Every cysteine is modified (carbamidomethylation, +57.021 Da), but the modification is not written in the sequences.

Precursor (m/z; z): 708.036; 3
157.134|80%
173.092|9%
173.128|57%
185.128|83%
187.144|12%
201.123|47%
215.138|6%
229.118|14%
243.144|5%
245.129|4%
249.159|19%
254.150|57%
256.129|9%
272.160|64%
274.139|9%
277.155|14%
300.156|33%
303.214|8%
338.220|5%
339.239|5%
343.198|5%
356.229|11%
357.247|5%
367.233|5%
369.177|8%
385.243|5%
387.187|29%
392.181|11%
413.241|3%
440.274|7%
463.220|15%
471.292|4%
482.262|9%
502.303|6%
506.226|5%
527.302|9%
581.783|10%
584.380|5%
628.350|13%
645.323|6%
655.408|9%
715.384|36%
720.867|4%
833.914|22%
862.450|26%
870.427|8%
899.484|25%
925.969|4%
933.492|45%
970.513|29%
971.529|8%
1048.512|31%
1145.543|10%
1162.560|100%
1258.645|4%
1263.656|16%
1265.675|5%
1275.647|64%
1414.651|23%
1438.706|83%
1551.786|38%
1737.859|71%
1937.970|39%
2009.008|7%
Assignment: LASLADIYINDAFSTSHRK (99%)
Mods: none
Theoretical neutral mass: 2121.0855 Da
Explained intensity: 83%
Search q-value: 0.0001
Taxon: Nitrososphaera viennensis
Measured neutral mass: 2121.086 Da
Order not fixed by the main ion series: R18-K19
Peaks accounted for:
157.134  a2
173.128  int. SL-CO
185.128  b2
201.123  int. SL
229.118  int. DI
249.159  int. IY-CO
254.150  b3-H2O
272.160  b3
277.155  int. IY
300.156  int. LAD
303.214  y2
343.198  int. ASLA
357.247  a4
367.233  b4-H2O
385.243  b4
387.187  int. SLAD
392.181  int. DIY
413.241  int. LADI
440.274  y3
463.220  int. ADIY
506.226  int. YIND
527.302  y4
581.783  y10²⁺
628.350  y5
715.384  y6
833.914  y14²⁺
862.450  y7
925.969  y16²⁺
933.492  y8
1048.512  y9
1145.543  y10-NH3
1162.560  y10
1275.647  y11
1438.706  y12
1551.786  y13
1737.859  y15
1937.970  y17
2009.008  y18

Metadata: Sample species: Nitrososphaera viennensis EN76. Experimental condition: strain: EN76; material: cells; treatment: copper limitation (TETA chelator); time: 13 days; extract: TRIzol protein extract. Protease for the digest: trypsin. Instrument = Q Exactive Plus. Multiply charged fragments may be listed at their singly charged m/z, since the data were charge-deconvoluted.